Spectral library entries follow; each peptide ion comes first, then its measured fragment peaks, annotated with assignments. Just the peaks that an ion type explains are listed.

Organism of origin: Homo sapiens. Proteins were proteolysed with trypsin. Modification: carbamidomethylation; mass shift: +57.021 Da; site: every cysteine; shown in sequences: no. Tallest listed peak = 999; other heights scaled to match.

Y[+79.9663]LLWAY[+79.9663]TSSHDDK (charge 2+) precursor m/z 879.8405
[
- 329.129 : 35 "a2"
- 357.124 : 75 "b2"
- 470.207 : 61 "b3"
- 543.201 : 21 "y9-18^2+"
- 601.249 : 20 "y5"
- 645.244 : 78 "y10^2+"
- 645.748 : 80 "y10^2+ isotope"
- 656.281 : 32 "b4"
- 789.336 : 79 "y7"
- 970.335 : 15 "b6"
- 1032.366 : 23 "y8"
- 1053.384 : 13 "b7-18"
- 1086.372 : 23 "y9-17"
- 1103.402 : 86 "y9"
- 1289.484 : 82 "y10"
- 1402.560 : 149 "y11"
- 1758.684 : 999 "prec"
]
Chance of being right: 99%

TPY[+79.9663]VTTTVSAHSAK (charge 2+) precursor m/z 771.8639
[
- 305.186 : 15 "y3"
- 383.169 : 13 "internal-SAHS"
- 442.142 : 21 "b3"
- 442.246 : 26 "y4"
- 513.211 : 13 "a4"
- 541.202 : 50 "b4"
- 600.310 : 37 "y6"
- 624.239 : 13 "b5-18"
- 642.242 : 21 "b5"
- 672.825 : 19 "y12^2+"
- 698.816 : 52 "b13^2+"
- 743.314 : 20 "b6"
- 762.858 : 22 "prec-18^2+"
- 763.356 : 39 "prec-17^2+"
- 800.426 : 17 "y8"
- 826.336 : 11 "b7-18"
- 901.480 : 35 "y9"
- 925.408 : 16 "b8-18"
- 1002.522 : 64 "y10"
- 1101.584 : 12 "y11"
- 1441.671 : 121 "y13"
- 1542.720 : 999 "prec"
]
Chance of being right: 99%